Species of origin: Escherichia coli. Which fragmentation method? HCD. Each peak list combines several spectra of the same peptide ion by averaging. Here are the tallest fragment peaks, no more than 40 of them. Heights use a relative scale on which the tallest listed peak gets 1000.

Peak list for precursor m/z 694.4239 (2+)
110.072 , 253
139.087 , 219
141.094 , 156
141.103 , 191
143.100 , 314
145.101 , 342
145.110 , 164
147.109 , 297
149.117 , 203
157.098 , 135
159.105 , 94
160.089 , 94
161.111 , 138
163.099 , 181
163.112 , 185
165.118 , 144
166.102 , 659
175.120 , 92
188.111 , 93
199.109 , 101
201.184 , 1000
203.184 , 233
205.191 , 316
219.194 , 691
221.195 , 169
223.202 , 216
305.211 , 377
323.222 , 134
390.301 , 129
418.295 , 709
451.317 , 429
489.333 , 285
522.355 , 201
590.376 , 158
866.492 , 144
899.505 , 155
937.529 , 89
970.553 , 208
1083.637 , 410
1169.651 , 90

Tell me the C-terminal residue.
Lysine, i.e. K.

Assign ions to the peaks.
418.295: b1
451.317: y1
305.211: intact tag
489.333: b2
970.553: y6
522.355: y2
590.376: b3
899.505: y5
866.492: b5
390.301: a1
937.529: b6

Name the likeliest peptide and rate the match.
(+304.21)-LATFEAK(+304.21)
Assignment confidence: 99%

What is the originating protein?
Dye-decolorizing peroxidase YfeX (yfeX, P76536), residues 41 to 47.

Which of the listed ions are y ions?
y1, y2, y5 and y6.

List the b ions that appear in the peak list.
b1, b2, b3, b5 and b6.